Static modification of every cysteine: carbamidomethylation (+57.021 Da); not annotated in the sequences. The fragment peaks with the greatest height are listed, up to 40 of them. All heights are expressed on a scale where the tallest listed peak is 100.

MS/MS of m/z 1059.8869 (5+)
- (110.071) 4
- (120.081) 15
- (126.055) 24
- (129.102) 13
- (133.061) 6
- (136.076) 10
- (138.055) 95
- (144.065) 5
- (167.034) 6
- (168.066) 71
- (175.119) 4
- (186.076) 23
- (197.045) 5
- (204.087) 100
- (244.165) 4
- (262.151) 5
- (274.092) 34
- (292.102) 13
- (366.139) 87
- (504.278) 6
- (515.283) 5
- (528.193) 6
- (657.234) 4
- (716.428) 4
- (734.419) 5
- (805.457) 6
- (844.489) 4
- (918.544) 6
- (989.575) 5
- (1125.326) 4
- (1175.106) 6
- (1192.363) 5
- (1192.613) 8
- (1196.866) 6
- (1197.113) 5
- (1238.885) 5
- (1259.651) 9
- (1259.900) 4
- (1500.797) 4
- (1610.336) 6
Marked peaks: none made
Candidates: no peptide assigned
Observed mass: 5294.398 Da

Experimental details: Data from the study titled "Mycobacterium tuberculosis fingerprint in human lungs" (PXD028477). Species in the dataset: Homo sapiens and Mycobacterium tuberculosis H37Rv. Sample conditions: material: exhaled breath condensate; extract: total protein, trypsin digest. Proteolysis was carried out with trypsin. What were the spectra measured on? Q Exactive HF-X.